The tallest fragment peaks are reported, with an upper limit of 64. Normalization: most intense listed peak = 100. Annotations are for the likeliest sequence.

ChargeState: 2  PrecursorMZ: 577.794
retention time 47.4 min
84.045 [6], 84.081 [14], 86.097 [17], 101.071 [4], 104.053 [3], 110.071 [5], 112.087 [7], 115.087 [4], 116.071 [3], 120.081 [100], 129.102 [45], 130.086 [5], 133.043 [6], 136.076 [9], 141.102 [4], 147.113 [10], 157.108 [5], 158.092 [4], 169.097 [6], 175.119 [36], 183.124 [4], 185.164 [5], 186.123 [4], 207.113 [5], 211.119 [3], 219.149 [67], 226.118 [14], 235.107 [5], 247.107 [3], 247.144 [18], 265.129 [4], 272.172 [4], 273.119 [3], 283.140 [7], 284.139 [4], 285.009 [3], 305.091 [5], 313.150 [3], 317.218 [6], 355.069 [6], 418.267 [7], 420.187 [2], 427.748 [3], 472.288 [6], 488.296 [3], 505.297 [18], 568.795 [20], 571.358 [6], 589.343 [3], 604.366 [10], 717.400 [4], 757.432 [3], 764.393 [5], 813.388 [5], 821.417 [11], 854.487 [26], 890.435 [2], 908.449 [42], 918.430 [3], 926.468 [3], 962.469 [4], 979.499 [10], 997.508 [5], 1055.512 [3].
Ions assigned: 84.08 Imm-K-NH3, 86.10 Imm-L/I, 120.08 Imm-F, 129.10 y1-H2O, 130.09 y1-NH3, 133.04 Imm-C(cam), 147.11 y1, 207.11 internal-FS-CO, 219.15 a2, 235.11 internal-FS, 247.14 b2, 305.09 internal-SGC[+57.0215], 317.22 y3, 418.27 y4, 505.30 y5, 568.80 p-H2O²⁺, 604.37 y6, 764.39 y7, 821.42 y8, 890.44 y9-H2O, 908.45 y9, 1055.51 y10
Peptide: VFSGC[+57.0215]VSTGLK - 0.90
Mods: carbamidomethylation on C5
Elemental formula: C50H83N13O16S
Bond coverage: 9 of 10
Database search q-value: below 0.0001
Species: Dicentrarchus labrax
Probable second peptide in the scan: GNKPWVSLPR, 2+, precursor 577.33. Ions: 175.12 y1, 272.17 y2, 472.29 y4, 571.36 y5, 757.43 y6, 854.49 y7

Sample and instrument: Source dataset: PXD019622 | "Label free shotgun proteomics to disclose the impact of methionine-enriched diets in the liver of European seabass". The sample was prepared from Dicentrarchus labrax. Sample conditions: material: liver; time: 85 days of feeding. The peptides result from digestion with trypsin. Source instrument: Q Exactive.